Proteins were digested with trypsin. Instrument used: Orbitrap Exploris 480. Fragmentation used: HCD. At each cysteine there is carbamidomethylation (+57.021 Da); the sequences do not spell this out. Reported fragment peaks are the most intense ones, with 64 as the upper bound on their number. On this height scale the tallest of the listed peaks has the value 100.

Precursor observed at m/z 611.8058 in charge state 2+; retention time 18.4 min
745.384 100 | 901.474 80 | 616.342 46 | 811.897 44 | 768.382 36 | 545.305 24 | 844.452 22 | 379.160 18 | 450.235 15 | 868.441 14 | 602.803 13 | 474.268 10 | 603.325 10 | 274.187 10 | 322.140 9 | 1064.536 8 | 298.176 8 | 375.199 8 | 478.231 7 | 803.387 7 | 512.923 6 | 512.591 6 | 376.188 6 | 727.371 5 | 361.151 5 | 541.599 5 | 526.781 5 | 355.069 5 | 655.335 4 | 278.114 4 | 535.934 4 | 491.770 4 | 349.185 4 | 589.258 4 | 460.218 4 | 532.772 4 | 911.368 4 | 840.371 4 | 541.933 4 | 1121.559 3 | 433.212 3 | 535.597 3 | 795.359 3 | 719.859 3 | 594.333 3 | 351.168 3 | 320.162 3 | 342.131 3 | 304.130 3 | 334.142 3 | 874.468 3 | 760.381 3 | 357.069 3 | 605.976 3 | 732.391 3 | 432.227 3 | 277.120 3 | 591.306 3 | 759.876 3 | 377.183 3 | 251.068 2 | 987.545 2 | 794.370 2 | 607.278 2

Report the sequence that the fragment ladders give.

The neutral mass of the precursor (m/z 611.8058, 2+) is 1221.597 Da.

y-ion series, C-terminus onward, starting at 19.018 (water plus a proton):
y 375.199: +356.181 = a stretch that the mass alone does not identify
y 474.268: +99.069 = V
y 545.305: +71.037 = A
y 616.342: +71.037 = A
y 745.384: +129.042 = E
y 844.452: +99.068 = V
y 901.474: +57.022 = G
y 1064.536: +163.062 = Y
y 1121.559: +57.023 = G
Subtracting the last y ion from MH+: 101.05 = T

The b-ion series, read from the N-terminus, with a start of 1.007 (one proton):
b 322.140: +321.133 = a stretch that the mass alone does not identify
b 379.160: +57.020 = G
b 478.231: +99.071 = V
b 607.278: +129.047 = E

These singly charged ions give only part of the sequence: TGYGVEAAV{356.181}.

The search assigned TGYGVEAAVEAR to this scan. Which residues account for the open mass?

EAR weighs 356.181, for the gap of 356.181.
Total: 1221.599 Da calculated, 1221.597 Da from the precursor.

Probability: 95%
Labelled peaks: 278.114 -> internal GYG; 304.130 -> b3-H2O; 320.162 -> internal YGV; 322.140 -> b3; 351.168 -> a4; 361.151 -> b4-H2O; 375.199 -> y3; 377.183 -> internal GYGV; 379.160 -> b4; 450.235 -> a5; 460.218 -> b5-H2O; 474.268 -> y4; 478.231 -> b5; 532.772 -> y10++; 545.305 -> y5; 589.258 -> b6-H2O; 602.803 -> precursor-H2O++; 607.278 -> b6; 616.342 -> y6; 727.371 -> y7-H2O; 745.384 -> y7; 844.452 -> y8; 901.474 -> y9; 1064.536 -> y10; 1121.559 -> y11